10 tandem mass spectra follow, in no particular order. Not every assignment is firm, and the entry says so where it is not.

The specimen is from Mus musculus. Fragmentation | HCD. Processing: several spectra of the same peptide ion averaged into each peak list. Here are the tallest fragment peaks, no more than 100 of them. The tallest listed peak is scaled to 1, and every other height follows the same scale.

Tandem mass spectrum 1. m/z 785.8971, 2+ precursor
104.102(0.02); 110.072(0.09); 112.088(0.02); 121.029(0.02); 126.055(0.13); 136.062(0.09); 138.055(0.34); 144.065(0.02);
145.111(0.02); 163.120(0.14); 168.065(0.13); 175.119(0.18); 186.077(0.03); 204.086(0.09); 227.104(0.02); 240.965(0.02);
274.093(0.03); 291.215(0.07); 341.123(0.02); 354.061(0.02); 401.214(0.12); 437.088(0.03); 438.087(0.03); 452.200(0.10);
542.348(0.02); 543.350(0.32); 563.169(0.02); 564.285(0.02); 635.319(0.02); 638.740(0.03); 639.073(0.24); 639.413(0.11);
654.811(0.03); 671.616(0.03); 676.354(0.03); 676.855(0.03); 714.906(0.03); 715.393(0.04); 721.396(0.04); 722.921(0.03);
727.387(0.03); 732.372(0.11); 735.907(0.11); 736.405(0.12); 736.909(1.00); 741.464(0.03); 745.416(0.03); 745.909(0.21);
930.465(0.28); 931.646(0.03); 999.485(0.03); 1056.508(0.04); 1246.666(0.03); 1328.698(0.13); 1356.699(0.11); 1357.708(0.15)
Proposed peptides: {"(itraq4)-K(itraq4)GS(ph)PTPAYPER": 0.98}
Chemical formula: C61[13C]6H108N17[15N]2O22P | Calculated monoisotopic mass: 1569.7796 Da
Fragment matches:
y1 175.119
y3 401.214
y4 564.285
y5 635.319
y6 732.372
y8 930.465
y9-H3PO4 999.485
y10-H3PO4 1056.508
b3-H3PO4 543.350
b5-H3PO4 741.464
precursor-H3PO4++ 736.909
PE internal 227.104
immonium R-NH3 112.088
intact tag 145.111

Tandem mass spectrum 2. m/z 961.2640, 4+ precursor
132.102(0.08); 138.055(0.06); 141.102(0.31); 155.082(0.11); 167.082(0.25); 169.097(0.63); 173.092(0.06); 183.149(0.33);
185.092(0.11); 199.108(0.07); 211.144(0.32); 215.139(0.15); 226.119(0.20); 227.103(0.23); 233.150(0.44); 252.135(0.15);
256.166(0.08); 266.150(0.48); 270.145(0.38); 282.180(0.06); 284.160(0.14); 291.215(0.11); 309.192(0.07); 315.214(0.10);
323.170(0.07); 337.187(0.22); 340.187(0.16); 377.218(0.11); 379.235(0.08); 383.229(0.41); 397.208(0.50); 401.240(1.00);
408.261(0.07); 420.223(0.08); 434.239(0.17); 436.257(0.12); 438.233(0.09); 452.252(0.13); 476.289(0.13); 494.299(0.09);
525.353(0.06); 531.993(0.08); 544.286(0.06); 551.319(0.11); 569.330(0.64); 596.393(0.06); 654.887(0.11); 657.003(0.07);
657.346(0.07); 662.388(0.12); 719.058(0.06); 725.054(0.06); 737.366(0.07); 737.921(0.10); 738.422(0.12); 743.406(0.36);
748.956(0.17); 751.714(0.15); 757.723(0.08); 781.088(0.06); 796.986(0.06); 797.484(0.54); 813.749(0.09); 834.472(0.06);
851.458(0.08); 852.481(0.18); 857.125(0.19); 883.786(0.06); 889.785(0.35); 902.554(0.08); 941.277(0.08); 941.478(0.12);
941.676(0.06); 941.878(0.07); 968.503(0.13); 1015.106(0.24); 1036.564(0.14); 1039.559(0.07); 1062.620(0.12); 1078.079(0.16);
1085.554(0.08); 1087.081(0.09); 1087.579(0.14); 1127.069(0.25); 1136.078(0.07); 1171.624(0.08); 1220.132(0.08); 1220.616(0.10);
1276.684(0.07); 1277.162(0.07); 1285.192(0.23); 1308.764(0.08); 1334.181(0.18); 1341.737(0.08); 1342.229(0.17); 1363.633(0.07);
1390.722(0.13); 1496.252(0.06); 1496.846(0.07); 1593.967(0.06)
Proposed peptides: {"(itraq4)-LEQLDHRK(itraq4)PS(ph)PTQAAETPALDLPLPSVPAPATL": 0.50, "(itraq4)-LEQLDHRK(itraq4)PSPT(ph)QAAETPALDLPLPSVPAPATL": 0.25, "(itraq4)-LEQLDHRK(itraq4)PSPTQAAET(ph)PALDLPLPSVPAPATL": 0.20}
Localization is not certain.
Fragment matches under the best match:
y1 132.102
y2 233.150
y4 401.240
y6 569.330
y9 852.481
y11 1062.620
b5 743.406
b7 1036.564
b8 1308.764
b8++ 654.887
b14+++ 657.346
b16++ 1085.554
b17++ 1136.078
b17+++ 757.723
b19++ 1220.132
b19+++ 813.749
b20++ 1276.684
b20+++ 851.458
b21++ 1334.181
b21+++ 889.785
b22++ 1390.722
y2-H2O 215.139
y4-H2O 383.229
y6-H2O 551.319
y9-H2O 834.472
b10-H3PO4++ 737.921
b13-NH3++ 941.478
b17-H3PO4++ 1087.081
b17-H2O++ 1127.069
b21-H3PO4++ 1285.192
b22-H3PO4++ 1341.737
TPA-H2O internal 252.135
PAP internal 266.150
TPA internal 270.145
PAL internal 282.180
PSV internal 284.160
PAPA internal 337.187
PALD internal 397.208
PAPAT internal 438.233
PSVPA internal 452.252
PLPSV internal 494.299
b10-H3PO4++ iso1 738.422
b17-H3PO4++ iso1 1087.579
b19++ iso1 1220.616
b22-H3PO4++ iso1 1342.229

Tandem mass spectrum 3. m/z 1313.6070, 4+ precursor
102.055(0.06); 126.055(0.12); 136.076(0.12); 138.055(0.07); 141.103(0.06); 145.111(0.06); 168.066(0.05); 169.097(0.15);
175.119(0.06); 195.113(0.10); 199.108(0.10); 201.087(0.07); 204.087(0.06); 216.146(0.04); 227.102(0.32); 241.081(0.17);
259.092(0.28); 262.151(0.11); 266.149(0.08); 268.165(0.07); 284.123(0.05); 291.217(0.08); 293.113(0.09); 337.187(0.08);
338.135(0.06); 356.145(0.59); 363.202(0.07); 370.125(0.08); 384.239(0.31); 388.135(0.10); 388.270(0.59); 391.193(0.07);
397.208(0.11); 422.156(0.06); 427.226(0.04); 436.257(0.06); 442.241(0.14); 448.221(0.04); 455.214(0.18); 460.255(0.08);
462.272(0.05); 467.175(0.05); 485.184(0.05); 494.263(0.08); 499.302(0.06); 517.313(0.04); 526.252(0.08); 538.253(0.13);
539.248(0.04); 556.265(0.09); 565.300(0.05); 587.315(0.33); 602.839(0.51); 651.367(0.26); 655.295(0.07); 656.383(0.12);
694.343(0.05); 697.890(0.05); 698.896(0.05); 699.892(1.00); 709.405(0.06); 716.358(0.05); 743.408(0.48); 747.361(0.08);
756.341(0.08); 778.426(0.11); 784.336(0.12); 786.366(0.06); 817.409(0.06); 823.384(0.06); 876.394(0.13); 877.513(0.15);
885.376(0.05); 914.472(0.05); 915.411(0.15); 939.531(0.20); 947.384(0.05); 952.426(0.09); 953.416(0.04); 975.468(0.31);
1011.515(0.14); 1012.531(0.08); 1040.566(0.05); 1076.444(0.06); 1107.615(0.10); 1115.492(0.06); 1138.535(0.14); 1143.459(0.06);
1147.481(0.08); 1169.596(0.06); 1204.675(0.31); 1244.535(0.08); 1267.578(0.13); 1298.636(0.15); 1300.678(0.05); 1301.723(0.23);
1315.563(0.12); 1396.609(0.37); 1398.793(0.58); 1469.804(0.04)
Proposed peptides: {"(itraq4)-VAS(ph)PPAEVYEEPEEVTAEEEEPAPAVEEEEYEAPPPPAPVPEEPK(itraq4)": 0.90}
Chemical formula: C225[13C]6H345N48[15N]2O87P | Calculated monoisotopic mass: 5250.3989 Da
Fragment matches:
y1 291.217
y2 388.270
y3 517.313
y5 743.408
y7 939.531
y9 1107.615
y10 1204.675
y10++ 602.839
y11 1301.723
y11++ 651.367
y12 1398.793
y12++ 699.892
y13 1469.804
b6 747.361
b7 876.394
b8 975.468
b9 1138.535
b10 1267.578
b11 1396.609
y3-H2O 499.302
y5-H2O++ 363.202
b3-H3PO4 384.239
b7-H3PO4 778.426
b9-H3PO4 1040.566
b10-H3PO4 1169.596
b11-H3PO4 1298.636
PA-CO internal 141.103
PA internal 169.097
PP internal 195.113
EP-CO internal 199.108
AE internal 201.087
EP internal 227.102
EE-H2O internal 241.081
EE internal 259.092
PPA internal 266.149
PAV internal 268.165
YE internal 293.113
PAPA internal 337.187
EEP-H2O internal 338.135
EEP internal 356.145
EEE-H2O internal 370.125
EEE internal 388.135
PAEV internal 397.208
YEE internal 422.156
PAPAV internal 436.257
PEEV internal 455.214
PPPPA internal 460.255
PPAPV internal 462.272
EEPE internal 485.184
PPAEV internal 494.263
PAVEE internal 526.252
PEEVT internal 556.265
PAPAVE internal 565.300
PAVEEE internal 655.295
immonium E 102.055
immonium Y 136.076
intact tag 145.111

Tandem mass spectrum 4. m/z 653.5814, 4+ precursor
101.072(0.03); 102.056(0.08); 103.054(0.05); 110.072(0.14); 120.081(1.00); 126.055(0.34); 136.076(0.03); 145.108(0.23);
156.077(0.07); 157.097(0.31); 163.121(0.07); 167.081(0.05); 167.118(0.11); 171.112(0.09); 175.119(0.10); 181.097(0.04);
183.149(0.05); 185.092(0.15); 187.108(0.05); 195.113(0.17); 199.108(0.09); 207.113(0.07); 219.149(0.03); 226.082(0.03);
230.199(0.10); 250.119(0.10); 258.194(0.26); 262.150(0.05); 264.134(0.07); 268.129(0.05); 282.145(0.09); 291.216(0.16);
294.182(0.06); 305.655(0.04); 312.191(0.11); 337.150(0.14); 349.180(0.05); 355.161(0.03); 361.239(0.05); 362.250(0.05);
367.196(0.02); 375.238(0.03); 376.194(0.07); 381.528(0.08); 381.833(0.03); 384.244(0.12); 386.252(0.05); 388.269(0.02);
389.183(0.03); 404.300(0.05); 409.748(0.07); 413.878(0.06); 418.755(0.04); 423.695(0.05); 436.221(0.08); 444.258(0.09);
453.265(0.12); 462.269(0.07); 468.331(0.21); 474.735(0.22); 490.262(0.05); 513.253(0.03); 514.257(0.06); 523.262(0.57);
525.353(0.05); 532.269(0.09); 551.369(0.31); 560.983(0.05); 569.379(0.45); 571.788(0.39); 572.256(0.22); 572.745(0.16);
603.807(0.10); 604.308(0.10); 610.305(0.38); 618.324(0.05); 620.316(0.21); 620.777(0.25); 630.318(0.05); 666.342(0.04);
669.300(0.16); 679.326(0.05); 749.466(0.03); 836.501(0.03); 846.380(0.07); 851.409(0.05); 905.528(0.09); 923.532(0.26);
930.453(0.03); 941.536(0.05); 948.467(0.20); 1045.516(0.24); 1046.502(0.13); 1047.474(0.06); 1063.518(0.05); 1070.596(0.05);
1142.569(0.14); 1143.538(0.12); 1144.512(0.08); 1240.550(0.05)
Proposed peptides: {"(itraq4)-IPITPTSSFVSPPPPTAS(ph)PHSNR": 0.95}
Chemical formula: C111[13C]3H180N30[15N]O37P | Calculated monoisotopic mass: 2610.2965 Da
Fragment matches:
y1 175.119
y3 376.194
y4 513.253
y5 610.305
y5++ 305.655
y10++ 572.256
y10+++ 381.833
y11 1240.550
y11++ 620.777
y12++ 669.300
b1 258.194
b3 468.331
b4 569.379
b8 941.536
y6-H3PO4 679.326
y8-H3PO4 851.409
y9-H3PO4 948.467
y9-H3PO4++ 474.735
y10-H3PO4 1045.516
y10-H3PO4++ 523.262
y11-H3PO4 1142.569
y11-H3PO4++ 571.788
y12-H3PO4++ 620.316
b4-H2O 551.369
b6-H2O 749.466
b7-H2O 836.501
b8-H2O 923.532
b9-H2O 1070.596
a1 230.199
SP-CO internal 157.097
SP-H2O internal 167.081
PP-CO internal 167.118
TP-CO internal 171.112
TP-H2O internal 181.097
SP internal 185.092
VS internal 187.108
PP internal 195.113
TP internal 199.108
SPP-H2O internal 264.134
SPP internal 282.145
PIT-H2O internal 294.182
PIT internal 312.191
PPTA internal 367.196
PPPPT internal 490.262
immonium H 110.072
immonium F 120.081
intact tag 145.108
y10-H3PO4 iso1 1046.502

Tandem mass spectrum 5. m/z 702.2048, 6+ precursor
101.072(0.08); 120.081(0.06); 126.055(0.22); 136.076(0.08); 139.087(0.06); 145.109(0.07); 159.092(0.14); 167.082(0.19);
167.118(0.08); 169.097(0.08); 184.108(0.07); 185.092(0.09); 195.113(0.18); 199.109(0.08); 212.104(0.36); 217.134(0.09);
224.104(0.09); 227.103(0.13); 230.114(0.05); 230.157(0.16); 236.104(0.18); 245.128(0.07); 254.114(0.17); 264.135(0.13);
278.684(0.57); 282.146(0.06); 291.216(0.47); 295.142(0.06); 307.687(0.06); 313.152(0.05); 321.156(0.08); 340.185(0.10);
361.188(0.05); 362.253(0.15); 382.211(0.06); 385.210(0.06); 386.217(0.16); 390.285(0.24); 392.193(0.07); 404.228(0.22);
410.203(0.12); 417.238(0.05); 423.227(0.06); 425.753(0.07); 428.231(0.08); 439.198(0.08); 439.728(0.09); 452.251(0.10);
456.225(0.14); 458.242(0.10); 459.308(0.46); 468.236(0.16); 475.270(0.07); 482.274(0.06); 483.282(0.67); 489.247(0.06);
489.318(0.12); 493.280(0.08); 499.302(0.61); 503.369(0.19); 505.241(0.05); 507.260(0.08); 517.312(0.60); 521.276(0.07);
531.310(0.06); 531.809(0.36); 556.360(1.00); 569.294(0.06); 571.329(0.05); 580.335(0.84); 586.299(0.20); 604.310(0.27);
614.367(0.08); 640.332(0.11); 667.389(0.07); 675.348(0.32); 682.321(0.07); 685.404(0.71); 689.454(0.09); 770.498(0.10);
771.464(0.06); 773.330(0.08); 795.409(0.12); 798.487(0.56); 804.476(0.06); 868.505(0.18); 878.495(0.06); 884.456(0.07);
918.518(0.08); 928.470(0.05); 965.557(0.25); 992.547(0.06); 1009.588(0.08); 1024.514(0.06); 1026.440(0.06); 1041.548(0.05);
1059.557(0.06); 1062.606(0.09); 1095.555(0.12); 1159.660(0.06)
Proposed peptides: {"(itraq4)-TASLPAIPNPFPELTGAAPGS(ph)PPSVAPSSLPPPPSQPPAK(itraq4)": 0.55, "(itraq4)-TASLPAIPNPFPELTGAAPGSPPS(ph)VAPSSLPPPPSQPPAK(itraq4)": 0.10, "(itraq4)-TASLPAIPNPFPELTGAAPGSPPSVAPS(ph)SLPPPPSQPPAK(itraq4)": 0.10, "(itraq4)-TASLPAIPNPFPELT(ph)GAAPGSPPSVAPSSLPPPPSQPPAK(itraq4)": 0.05}
Localization is not certain.
Fragment matches under the best match:
y1 291.216
y2 362.253
y3 459.308
y3++ 230.157
y4 556.360
y4++ 278.684
y7 868.505
y8 965.557
y8++ 483.282
y9 1062.606
y9++ 531.809
y10 1159.660
y10++ 580.335
b3 404.228
b4 517.312
b5 614.367
b6 685.404
b7 798.487
b9 1009.588
y7-H2O++ 425.753
y10-H2O++ 571.329
b4-H2O 499.302
b6-H2O 667.389
a4 489.318
a7 770.498
PS-H2O internal 167.082
PP-CO internal 167.118
PA internal 169.097
PN-CO internal 184.108
PS internal 185.092
PP internal 195.113
PE-CO internal 199.109
PN internal 212.104
PF-CO internal 217.134
PE internal 227.103
TGA internal 230.114
PF internal 245.128
PPS-H2O internal 264.135
PPS internal 282.146
PSQ-H2O internal 295.142
PSQ internal 313.152
PEL internal 340.185
PSSL internal 385.210
PPSQ internal 410.203
PPSVA internal 452.251
PNPF internal 456.225
PAIPN internal 493.280
PPPSQ internal 507.260
PELTGA internal 569.294
PPPPSQ internal 604.310
PNPFPE internal 682.321
immonium Q 101.072
immonium F 120.081
intact tag 145.109

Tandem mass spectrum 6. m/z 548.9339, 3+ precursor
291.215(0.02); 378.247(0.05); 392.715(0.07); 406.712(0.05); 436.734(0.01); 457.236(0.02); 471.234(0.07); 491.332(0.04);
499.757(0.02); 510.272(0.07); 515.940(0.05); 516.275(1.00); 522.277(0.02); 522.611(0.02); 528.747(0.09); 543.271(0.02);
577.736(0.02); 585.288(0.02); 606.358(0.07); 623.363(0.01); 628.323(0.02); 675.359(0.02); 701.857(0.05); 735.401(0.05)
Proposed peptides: {"(itraq4)-FGIS(ph)GSHEDLSK(itraq4)": 0.55, "(itraq4)-FGISGS(ph)HEDLSK(itraq4)": 0.45}
Localization is not certain.
Fragment matches under the best match:
y1 291.215
y2 378.247
y3 491.332
y4 606.358
y5 735.401
y6++ 436.734
b9++ 577.736
y8-H2O++ 499.757
y11-H3PO4++ 628.323
b6-H3PO4 675.359
b7-H3PO4++ 406.712
b8-H3PO4++ 471.234
b9-H3PO4++ 528.747
b10-H3PO4++ 585.288
precursor-H3PO4+++ 516.275

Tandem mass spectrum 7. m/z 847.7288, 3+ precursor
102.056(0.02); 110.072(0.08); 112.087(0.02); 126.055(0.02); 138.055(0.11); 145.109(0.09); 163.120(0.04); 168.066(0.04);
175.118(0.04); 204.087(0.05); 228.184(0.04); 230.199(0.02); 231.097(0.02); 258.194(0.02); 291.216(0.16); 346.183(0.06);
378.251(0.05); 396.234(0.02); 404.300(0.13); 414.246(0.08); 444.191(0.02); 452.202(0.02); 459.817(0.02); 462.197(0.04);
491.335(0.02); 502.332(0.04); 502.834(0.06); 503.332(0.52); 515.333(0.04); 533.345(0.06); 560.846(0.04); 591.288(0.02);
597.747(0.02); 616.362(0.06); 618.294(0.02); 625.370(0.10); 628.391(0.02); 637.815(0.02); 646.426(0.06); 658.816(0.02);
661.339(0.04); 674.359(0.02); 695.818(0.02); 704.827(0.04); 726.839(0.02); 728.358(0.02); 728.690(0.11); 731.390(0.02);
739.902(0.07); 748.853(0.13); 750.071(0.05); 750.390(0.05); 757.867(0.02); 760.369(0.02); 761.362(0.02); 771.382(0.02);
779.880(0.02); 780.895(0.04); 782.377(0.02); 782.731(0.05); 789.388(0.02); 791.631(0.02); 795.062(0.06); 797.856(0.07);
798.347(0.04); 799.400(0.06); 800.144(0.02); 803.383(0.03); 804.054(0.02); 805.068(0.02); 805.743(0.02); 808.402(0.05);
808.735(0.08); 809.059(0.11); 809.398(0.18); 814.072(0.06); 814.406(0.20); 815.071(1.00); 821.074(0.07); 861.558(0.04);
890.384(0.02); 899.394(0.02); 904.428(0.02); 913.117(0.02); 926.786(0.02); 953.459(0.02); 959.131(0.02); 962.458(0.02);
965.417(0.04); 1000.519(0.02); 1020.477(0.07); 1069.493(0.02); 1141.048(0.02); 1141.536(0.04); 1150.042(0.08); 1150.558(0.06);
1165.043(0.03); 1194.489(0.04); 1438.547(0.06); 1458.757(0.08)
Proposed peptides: {"(itraq4)-DSDRYS(ph)DNDEDSK(itraq4)IELK(itraq4)": 0.98}
Chemical formula: C94[13C]9H166N26[15N]3O43P | Calculated monoisotopic mass: 2540.1645 Da
Fragment matches:
y1 291.216
y2 404.300
y3 533.345
y4 646.426
y5++ 459.817
y6++ 503.332
y7++ 560.846
y8++ 625.370
y10++ 739.902
y13++ 962.458
y16++ 1141.536
y16+++ 761.362
b3 462.197
b4 618.294
y3-H2O 515.333
y8-H2O++ 616.362
y9-NH3++ 674.359
y10-NH3++ 731.390
b3-H2O 444.191
b7-H3PO4 965.417
b9-H3PO4 1194.489
b9-H3PO4++ 597.747
b11-H3PO4 1438.547
b13-H3PO4++ 899.394
precursor-H3PO4+++ 815.071
immonium E 102.056
immonium R-NH3 112.087
intact tag 145.109

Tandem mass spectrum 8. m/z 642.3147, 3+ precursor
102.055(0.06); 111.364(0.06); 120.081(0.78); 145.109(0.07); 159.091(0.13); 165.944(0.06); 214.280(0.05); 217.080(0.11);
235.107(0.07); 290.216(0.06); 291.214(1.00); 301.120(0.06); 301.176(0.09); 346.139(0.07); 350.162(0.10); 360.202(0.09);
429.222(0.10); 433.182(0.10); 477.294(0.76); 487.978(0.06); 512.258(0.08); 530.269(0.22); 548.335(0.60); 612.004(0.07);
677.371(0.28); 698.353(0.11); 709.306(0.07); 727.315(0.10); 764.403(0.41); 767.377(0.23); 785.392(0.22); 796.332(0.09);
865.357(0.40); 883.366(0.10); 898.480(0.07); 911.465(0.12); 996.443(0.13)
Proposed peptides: {"(itraq4)-SQS(ph)TVSSIFSEAWK(itraq4)": 0.85, "(itraq4)-SQST(ph)VSSIFSEAWK(itraq4)": 0.05, "(itraq4)-S(ph)QSTVSSIFSEAWK(itraq4)": 0.05}
Localization is not certain.
Chemical formula: C77[13C]6H130N19[15N]2O29P | Calculated monoisotopic mass: 1923.9223 Da
Fragment matches under the best match:
y1 291.214
y2 477.294
y3 548.335
y4 677.371
y5 764.403
y6 911.465
b2 360.202
b5 727.315
b3-H3PO4 429.222
b4-H3PO4 530.269
b5-H2O 709.306
b6-H2O 796.332
b7-H2O 883.366
b8-H2O 996.443
SE internal 217.080
FS internal 235.107
immonium E 102.055
immonium F 120.081
immonium W 159.091
intact tag 145.109

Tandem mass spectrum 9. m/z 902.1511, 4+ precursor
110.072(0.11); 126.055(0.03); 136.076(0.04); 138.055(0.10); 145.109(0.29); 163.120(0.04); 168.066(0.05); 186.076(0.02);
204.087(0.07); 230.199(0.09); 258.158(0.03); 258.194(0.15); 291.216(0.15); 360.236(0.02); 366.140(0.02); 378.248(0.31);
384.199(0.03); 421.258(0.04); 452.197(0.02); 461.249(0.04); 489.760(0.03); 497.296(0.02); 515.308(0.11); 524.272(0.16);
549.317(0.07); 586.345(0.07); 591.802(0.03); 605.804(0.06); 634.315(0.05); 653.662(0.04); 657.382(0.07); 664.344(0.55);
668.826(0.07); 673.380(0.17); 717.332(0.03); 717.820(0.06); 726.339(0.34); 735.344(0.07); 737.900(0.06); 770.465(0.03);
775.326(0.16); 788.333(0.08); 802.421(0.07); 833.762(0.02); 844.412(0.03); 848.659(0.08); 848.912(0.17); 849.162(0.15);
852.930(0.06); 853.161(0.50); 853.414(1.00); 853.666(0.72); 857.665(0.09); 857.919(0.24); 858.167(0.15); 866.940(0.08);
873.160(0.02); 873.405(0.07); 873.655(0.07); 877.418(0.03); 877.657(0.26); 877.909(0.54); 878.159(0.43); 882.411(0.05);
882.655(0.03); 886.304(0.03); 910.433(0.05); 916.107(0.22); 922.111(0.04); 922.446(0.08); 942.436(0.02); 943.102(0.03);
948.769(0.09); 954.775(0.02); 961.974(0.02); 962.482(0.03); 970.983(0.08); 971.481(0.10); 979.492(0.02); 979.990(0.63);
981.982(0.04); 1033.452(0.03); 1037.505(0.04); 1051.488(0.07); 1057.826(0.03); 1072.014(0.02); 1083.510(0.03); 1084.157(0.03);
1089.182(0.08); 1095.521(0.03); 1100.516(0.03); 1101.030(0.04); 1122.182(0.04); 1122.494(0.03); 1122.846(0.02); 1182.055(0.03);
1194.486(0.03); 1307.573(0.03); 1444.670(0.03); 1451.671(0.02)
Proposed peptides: {"(itraq4)-LYQDTRGS(ph)YGS(ph)DPEEEEYRQQLAAHSK(itraq4)": 0.95}
Chemical formula: C142[13C]6H227N41[15N]2O58P2 | Calculated monoisotopic mass: 3604.5752 Da
Fragment matches:
y1 291.216
y2 378.248
y3 515.308
y3++ 258.158
y4 586.345
y5 657.382
y6 770.465
y10++ 673.380
y11++ 737.900
y12++ 802.421
y13++ 866.940
y15++ 979.990
y15+++ 653.662
y16++ 1037.505
b1 258.194
b2 421.258
b3 549.317
b4 664.344
b6++ 461.249
b7++ 489.760
y2-H2O 360.236
y3-H2O 497.296
y15-H2O++ 970.983
y15-NH3++ 971.481
y17-H3PO4++ 1072.014
y19-H3PO4++ 1182.055
b8-H3PO4++ 524.272
b9-H3PO4++ 605.804
b10-H3PO4++ 634.315
b11-H3PO4++ 717.820
b12-H3PO4++ 775.326
a1 230.199
precursor-H3PO4++++ 877.657
immonium H 110.072
immonium Y 136.076
intact tag 145.109
precursor-H3PO4++++ iso1 877.909
precursor-H3PO4++++ iso2 878.159

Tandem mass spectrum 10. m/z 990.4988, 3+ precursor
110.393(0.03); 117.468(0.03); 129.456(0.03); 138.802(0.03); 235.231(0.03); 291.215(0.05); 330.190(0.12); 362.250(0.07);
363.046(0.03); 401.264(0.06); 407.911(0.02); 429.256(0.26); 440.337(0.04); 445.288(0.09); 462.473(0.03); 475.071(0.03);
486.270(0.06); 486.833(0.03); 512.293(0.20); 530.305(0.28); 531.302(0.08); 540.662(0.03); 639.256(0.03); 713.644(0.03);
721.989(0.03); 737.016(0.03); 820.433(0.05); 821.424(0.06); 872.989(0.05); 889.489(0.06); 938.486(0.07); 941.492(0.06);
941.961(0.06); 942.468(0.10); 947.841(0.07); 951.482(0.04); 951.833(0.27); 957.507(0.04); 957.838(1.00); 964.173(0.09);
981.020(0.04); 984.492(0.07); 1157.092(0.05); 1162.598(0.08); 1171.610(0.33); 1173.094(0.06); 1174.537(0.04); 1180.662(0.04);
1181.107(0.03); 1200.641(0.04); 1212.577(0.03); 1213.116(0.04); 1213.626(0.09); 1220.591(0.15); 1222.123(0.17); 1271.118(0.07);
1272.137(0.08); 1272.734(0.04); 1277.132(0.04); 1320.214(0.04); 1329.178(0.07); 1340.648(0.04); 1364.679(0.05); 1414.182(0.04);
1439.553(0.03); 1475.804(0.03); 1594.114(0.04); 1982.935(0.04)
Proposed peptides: {"(itraq4)-ANVTPQS(ph)SSELRPTTTAALGSGQEAK(itraq4)": 0.45, "(itraq4)-ANVTPQSS(ph)SELRPTTTAALGSGQEAK(itraq4)": 0.40, "(itraq4)-ANVTPQSSS(ph)ELRPTTTAALGSGQEAK(itraq4)": 0.05}
Localization is not certain.
Fragment matches under the best match:
y1 291.215
y2 362.250
y7 820.433
y14 1475.804
y16++ 872.989
y18++ 981.020
y22++ 1220.591
y23++ 1271.118
b2 330.190
b3 429.256
b4 530.305
y22-H3PO4++ 1171.610
y23-H3PO4++ 1222.123
b4-H2O 512.293
a3 401.264
precursor-H3PO4+++ 957.838
precursor-H2O+++ 984.492
SELR internal 486.270
b4 iso1 531.302